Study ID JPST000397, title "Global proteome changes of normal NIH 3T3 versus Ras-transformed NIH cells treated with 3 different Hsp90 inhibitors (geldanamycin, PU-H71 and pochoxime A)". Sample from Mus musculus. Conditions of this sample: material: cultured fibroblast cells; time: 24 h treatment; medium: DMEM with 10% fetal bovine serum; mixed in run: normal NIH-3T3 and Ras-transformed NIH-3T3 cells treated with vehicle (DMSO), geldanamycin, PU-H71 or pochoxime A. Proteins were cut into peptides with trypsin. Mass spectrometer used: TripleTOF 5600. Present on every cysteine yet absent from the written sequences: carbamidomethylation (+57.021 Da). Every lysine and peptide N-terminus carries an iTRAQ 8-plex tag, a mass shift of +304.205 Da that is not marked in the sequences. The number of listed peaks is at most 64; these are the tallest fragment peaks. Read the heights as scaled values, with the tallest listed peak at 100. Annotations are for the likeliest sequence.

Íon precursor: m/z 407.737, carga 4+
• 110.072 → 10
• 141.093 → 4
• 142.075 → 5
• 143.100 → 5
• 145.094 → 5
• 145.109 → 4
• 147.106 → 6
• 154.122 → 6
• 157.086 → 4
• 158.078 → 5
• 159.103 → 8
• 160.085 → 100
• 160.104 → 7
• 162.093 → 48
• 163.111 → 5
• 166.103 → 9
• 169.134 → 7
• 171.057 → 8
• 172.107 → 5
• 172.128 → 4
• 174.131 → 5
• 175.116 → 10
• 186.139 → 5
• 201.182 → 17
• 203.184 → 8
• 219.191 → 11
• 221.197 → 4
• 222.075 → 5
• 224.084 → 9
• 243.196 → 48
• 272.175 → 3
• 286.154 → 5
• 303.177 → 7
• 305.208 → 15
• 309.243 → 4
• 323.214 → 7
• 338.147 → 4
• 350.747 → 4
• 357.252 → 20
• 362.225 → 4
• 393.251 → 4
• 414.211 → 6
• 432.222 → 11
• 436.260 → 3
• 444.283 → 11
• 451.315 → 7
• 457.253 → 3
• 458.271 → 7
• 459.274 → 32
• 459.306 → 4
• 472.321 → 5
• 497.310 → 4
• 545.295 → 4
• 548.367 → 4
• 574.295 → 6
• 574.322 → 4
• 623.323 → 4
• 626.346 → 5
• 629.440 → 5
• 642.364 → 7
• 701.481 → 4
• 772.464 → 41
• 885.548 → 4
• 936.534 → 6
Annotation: 175.116 [y1 +R], 303.177 [y2 +Q], 432.222 [y3 +E], 545.295 [y4 +L], 642.364 [y5 +P], 772.464 [b4], 885.548 [b5 +I], 286.154 [y2-NH3], 414.211 [y3-H2O], 629.440 [a3]
Candidates, best first:
  RPVDITPLEQR - secure
Mods: only the fixed ones
Matched intensity: 16%
Backbone bonds with an ion: 7 of 10
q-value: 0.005
Protein's organism: Mus musculus
Measured neutral mass: 1626.919 Da
Stretches of unproven order: R1-D4